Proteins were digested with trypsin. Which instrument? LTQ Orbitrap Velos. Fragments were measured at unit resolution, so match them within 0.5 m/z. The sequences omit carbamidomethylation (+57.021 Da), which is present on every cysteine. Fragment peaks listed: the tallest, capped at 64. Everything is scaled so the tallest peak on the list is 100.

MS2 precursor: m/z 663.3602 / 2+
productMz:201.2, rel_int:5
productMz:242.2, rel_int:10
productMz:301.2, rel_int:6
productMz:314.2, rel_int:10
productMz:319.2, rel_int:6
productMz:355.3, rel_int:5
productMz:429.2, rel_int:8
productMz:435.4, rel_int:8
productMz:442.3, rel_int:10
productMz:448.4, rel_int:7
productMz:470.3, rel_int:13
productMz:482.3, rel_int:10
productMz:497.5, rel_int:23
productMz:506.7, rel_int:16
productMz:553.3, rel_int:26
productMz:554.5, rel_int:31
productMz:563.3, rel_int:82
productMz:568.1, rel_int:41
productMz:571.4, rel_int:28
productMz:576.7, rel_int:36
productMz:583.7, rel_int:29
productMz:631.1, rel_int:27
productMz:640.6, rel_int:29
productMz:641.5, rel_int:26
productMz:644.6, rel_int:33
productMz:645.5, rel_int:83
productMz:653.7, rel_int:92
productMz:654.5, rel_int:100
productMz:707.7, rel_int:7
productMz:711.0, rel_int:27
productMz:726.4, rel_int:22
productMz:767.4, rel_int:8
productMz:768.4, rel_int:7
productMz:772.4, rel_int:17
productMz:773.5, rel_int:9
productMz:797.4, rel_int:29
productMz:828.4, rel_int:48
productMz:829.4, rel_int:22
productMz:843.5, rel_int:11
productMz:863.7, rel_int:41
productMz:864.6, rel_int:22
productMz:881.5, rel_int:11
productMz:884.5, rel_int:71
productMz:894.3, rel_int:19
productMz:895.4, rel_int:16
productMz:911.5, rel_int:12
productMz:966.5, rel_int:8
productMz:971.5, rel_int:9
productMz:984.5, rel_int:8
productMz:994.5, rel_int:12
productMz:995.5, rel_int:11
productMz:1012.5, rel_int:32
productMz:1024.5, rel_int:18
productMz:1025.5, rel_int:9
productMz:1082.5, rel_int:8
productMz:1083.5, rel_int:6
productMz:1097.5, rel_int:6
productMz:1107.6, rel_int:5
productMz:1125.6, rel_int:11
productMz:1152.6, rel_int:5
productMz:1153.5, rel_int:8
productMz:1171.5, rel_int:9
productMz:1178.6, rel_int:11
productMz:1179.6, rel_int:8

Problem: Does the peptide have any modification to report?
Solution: Affirmative: a heavy SILAC label on K12.

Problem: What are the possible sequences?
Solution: {"SIIQSAQQDSIK[Label:13C(6)15N(2)]": 0.99}

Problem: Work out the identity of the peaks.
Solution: {"p-H2O 2+": 654.5, "y10 2+": 563.3, "y8": 884.5, "y9": 1012.5, "y7": 797.4, "y6": 726.4, "y9 2+": 506.7, "y4": 470.3, "y9-H2O": 994.5, "y10": 1125.6, "b4": 442.3, "b3": 314.2, "b9": 971.5, "b11": 1171.5, "b11-H2O": 1153.5, "y10-H2O": 1107.6, "y3": 355.3, "b2": 201.2}